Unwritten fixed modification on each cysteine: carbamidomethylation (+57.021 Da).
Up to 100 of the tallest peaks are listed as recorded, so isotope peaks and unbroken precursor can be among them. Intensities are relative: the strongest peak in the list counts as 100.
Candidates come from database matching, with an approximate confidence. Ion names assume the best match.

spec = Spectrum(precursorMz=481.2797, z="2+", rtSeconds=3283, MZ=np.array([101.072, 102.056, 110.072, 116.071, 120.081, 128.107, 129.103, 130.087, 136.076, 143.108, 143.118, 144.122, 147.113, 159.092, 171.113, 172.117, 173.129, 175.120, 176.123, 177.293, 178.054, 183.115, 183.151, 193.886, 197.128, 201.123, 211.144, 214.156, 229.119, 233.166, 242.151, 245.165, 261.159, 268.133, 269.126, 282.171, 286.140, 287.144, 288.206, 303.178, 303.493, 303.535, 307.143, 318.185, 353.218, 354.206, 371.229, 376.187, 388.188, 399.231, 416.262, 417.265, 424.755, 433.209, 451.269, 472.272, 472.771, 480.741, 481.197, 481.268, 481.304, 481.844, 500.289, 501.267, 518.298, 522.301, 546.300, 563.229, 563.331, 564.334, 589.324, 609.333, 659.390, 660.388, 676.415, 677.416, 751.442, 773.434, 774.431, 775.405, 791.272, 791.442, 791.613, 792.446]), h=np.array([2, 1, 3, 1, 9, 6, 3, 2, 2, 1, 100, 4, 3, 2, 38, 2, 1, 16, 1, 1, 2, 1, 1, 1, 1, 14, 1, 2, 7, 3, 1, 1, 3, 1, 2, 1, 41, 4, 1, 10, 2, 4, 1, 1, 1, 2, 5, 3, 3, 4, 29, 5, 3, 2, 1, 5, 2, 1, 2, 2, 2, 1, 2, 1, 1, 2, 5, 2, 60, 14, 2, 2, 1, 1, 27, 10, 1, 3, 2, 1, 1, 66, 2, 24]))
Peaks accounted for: y1 +R (175.120), y2 +Q (303.178), y3 +L (416.262), y4 +F (563.331), y4^2+ (282.171), y5 +L (676.415), y6 +D (791.442), b2 +GI (171.113), b3 +D (286.140), y5-NH3 (659.390), y6-H2O (773.434), b3-H2O (268.133), a2 (143.118), p-H2O^2+ (472.272), internal ID-CO (201.123), internal LQ-CO (214.156), internal ID (229.119), internal LF-CO (233.166), internal LQ (242.151), internal LF (261.159), internal DLF (376.187), immonium Q (101.072), immonium F (120.081), a2 isotope (144.122), b2 isotope (172.117), y1 isotope (176.123), b3 isotope (287.144), y3 isotope (417.265), p-H2O^2+ isotope (472.771), y4 isotope (564.334), y5 isotope (677.416), y6-H2O isotope (774.431), y6 isotope (792.446)
Best match: GIDLFLQR (prob. 0.50) / GLDLFLQR (prob. 0.50)

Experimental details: The sample is from Cohnella sp. Recorded for this sample: strain: 56 VKM B-36720; genome: JAZDQE000000000; material: culture supernatant (secretome); extract: in-gel tryptic digest. Digestion was done with trypsin. Spectra from Q Exactive HF, fragmentation method HCD.